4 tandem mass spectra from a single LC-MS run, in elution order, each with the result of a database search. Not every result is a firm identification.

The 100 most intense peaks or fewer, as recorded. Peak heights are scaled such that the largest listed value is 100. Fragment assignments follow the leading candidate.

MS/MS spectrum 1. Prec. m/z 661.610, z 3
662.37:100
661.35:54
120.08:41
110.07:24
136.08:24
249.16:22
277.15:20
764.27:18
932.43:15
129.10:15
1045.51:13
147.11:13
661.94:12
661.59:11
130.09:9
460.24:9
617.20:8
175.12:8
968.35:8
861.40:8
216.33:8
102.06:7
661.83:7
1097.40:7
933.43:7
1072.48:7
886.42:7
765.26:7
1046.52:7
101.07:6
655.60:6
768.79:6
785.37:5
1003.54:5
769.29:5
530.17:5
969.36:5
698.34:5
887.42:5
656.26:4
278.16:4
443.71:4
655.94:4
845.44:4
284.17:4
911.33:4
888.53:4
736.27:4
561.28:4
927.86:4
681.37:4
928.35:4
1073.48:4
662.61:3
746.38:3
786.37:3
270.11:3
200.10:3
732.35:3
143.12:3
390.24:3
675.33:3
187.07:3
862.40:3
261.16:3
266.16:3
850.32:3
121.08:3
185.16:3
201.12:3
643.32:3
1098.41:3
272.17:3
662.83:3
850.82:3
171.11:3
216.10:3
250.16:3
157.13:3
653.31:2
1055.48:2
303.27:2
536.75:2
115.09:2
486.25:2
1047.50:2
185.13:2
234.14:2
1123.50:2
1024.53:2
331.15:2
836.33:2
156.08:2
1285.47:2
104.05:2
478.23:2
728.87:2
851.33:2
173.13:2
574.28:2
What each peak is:
* 120.08 = imm F
* 110.07 = imm H
* 136.08 = imm Y
* 764.27 = b6
* 129.10 = y1-H2O
* 147.11 = y1
* 130.09 = y1-NH3
* 617.20 = b5
* 968.35 = b8
* 102.06 = imm E
* 1097.40 = b9
* 1072.48 = y9
* 886.42 = y7
* 765.26 = b6 isotope
* 655.60 = prec-H2O^3
* 768.79 = b13^2
* 785.37 = y6
* 769.29 = b13^2 isotope
* 530.17 = b4
* 969.36 = b8 isotope
* 698.34 = y5
* 887.42 = y7 isotope
* 443.71 = y7^2
* 655.94 = prec-H2O^3 isotope
* 284.17 = y2
* 911.33 = b7
* 736.27 = a6
* 561.28 = y4
* 1073.48 = y9 isotope
* 786.37 = y6 isotope
* 187.07 = GE internal
* 266.16 = y2-H2O
* 850.32 = b14^2
* 121.08 = imm F isotope
* 1098.41 = b9 isotope
* 850.82 = b14^2 isotope
* 536.75 = y9^2
* 1285.47 = b11
* 851.33 = b14^2 2nd isotope
Peptide call: C[+39.9949]RDDSFFGETSHNYHK - likely, 70%; else none of these - unlikely, 30%

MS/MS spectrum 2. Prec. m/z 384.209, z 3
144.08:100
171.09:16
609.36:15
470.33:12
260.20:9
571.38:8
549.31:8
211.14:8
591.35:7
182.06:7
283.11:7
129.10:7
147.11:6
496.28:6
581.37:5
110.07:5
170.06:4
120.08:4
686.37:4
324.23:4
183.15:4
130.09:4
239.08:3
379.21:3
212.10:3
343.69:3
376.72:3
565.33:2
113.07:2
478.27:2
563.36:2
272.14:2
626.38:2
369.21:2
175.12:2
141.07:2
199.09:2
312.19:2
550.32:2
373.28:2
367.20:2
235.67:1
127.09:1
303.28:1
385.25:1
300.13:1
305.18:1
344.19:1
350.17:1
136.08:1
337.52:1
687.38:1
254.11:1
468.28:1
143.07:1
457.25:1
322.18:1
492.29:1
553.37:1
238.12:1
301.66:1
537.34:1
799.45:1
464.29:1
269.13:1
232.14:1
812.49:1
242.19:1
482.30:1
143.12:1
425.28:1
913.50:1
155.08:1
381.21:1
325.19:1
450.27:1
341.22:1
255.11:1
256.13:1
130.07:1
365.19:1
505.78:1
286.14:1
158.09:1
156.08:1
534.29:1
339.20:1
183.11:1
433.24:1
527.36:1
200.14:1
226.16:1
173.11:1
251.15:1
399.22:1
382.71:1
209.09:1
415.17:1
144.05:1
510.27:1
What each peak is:
* 549.31 = y5
* 110.07 = imm H
* 120.08 = imm F
* 686.37 = y6
* 379.21 = y3
* 343.69 = y6^2
* 113.07 = a2
* 175.12 = y1
* 141.07 = b2
* 550.32 = y5 isotope
* 344.19 = y6^2 isotope
* 337.52 = y9^3
* 687.38 = y6 isotope
* 457.25 = y8^2
* 492.29 = y4
* 238.12 = b3
* 301.66 = b6^2
* 799.45 = y7
* 232.14 = y2
* 913.50 = y8
* 505.78 = y9^2
* 158.09 = y1-NH3
* 534.29 = y10^2
Peptide call: T[-18.0106]GPNLHGLFGR - possible, 40%; else none of these - possible, 60%

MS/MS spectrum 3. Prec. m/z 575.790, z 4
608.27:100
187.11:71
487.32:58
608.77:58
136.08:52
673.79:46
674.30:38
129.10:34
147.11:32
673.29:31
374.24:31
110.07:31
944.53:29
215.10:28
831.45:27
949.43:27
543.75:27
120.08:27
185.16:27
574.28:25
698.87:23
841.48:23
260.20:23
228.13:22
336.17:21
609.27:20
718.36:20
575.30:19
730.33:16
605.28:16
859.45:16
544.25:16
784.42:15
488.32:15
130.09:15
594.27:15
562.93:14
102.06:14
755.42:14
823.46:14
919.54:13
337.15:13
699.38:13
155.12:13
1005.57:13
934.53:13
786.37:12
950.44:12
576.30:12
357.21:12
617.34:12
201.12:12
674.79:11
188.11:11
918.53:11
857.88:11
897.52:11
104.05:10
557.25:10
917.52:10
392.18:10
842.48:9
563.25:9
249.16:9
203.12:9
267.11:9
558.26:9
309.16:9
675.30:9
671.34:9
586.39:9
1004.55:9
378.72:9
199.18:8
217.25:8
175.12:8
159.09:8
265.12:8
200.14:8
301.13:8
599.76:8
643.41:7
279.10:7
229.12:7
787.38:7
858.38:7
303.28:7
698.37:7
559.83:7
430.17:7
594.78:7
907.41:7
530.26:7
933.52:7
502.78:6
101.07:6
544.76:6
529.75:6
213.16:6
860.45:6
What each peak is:
* 608.27 = b10^2
* 487.32 = y4
* 608.77 = b10^2 isotope
* 136.08 = imm Y
* 673.79 = b11^2
* 674.30 = b11^2 isotope
* 129.10 = y1-H2O
* 147.11 = y1
* 673.29 = b6
* 374.24 = y3
* 110.07 = imm H
* 949.43 = b8
* 543.75 = b9^2
* 185.16 = VI-CO internal
* 841.48 = y8
* 260.20 = y2
* 228.13 = IN internal
* 609.27 = b10^2 2nd isotope
* 730.33 = b12^2
* 605.28 = b16^3
* 544.25 = b9^2 isotope
* 488.32 = y4 isotope
* 130.09 = y1-NH3
* 102.06 = imm E
* 823.46 = y8-H2O
* 337.15 = b6^2
* 786.37 = b7
* 950.44 = b8 isotope
* 357.21 = y3-NH3
* 201.12 = DL-CO internal
* 674.79 = b11^2 2nd isotope
* 857.88 = b15^2
* 104.05 = imm M
* 392.18 = DLY internal
* 842.48 = y8 isotope
* 267.11 = HE internal
* 558.26 = b5
* 675.30 = b11^2 3rd isotope
* 586.39 = y5
* 200.14 = IN-CO internal
* 301.13 = YH internal
* 599.76 = b10-NH3^2
* 643.41 = y6
* 229.12 = DL internal
* 787.38 = b7 isotope
* 858.38 = b15^2 isotope
* 430.17 = YHE internal
* 907.41 = b16^2
* 544.76 = b9^2 2nd isotope
* 213.16 = VI internal
Peptide call: TREGNDLYHEMIE[-18.0106]SGVINLK - possible, 55%; else TREGNDLYHEMIES[-18.0106]GVINLK - unlikely, 35%
Organism: Homo sapiens

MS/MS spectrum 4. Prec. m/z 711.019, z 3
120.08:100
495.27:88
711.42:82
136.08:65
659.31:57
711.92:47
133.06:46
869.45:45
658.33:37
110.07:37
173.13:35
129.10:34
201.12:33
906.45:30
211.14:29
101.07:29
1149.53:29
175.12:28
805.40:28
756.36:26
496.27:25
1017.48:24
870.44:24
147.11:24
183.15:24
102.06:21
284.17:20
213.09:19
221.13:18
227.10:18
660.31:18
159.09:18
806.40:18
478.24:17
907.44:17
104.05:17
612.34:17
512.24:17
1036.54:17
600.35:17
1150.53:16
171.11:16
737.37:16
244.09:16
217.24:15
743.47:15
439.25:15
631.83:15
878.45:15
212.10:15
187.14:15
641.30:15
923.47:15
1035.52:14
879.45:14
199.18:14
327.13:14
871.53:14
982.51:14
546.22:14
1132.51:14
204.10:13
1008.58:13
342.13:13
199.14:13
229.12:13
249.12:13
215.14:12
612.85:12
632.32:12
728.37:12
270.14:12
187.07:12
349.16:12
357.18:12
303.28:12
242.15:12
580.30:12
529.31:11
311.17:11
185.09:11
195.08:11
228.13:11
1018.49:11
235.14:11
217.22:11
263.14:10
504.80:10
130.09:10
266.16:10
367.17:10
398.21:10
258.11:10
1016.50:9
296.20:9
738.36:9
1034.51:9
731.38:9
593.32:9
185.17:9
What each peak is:
* 120.08 = imm F
* 495.27 = y4
* 136.08 = imm Y
* 659.31 = b6
* 869.45 = b8
* 658.33 = y5
* 110.07 = imm H
* 129.10 = y1-H2O
* 201.12 = ID-CO internal
* 906.45 = y7
* 211.14 = PL internal
* 101.07 = imm Q
* 1149.53 = y9
* 805.40 = y6
* 756.36 = b7
* 496.27 = y4 isotope
* 1017.48 = y8-NH3
* 147.11 = y1
* 183.15 = PL-CO internal
* 102.06 = imm E
* 284.17 = y2
* 213.09 = T[-18.0106]E internal
* 221.13 = TF-CO internal
* 660.31 = b6 isotope
* 806.40 = y6 isotope
* 478.24 = y4-NH3
* 907.44 = y7 isotope
* 512.24 = b5
* 1150.53 = y9 isotope
* 171.11 = b2
* 244.09 = DQ internal
* 439.25 = PLID internal
* 212.10 = PN internal
* 641.30 = b6-H2O
* 1132.51 = y9-NH3
* 342.13 = T[-18.0106]EE internal
* 229.12 = ID internal
* 249.12 = TF internal
* 728.37 = y12-NH3^2
* 349.16 = PNH internal
* 357.18 = IDQ internal
* 185.09 = T[-18.0106]E-CO internal
* 195.08 = T[-18.0106]E-H2O internal
* 1018.49 = y8-NH3 isotope
* 130.09 = y1-NH3
* 266.16 = y2-H2O
* 1016.50 = y8-H2O
* 1034.51 = y8
Peptide call: LGT[-18.0106]EEFPLIDQTFYPNHK - possible, 40%; else LGTE[-18.0106]EFPLIDQTFYPNHK - unlikely, 25%; else LGTEE[-18.0106]FPLIDQTFYPNHK - unlikely, 25%
Organism: Homo sapiens

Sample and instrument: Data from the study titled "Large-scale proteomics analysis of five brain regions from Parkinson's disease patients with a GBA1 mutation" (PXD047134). The sample analysed here came from Homo sapiens. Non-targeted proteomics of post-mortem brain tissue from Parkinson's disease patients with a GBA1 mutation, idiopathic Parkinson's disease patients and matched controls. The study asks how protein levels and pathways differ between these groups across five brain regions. Digested with trypsin. Data were collected with HCD fragmentation on Q Exactive HF.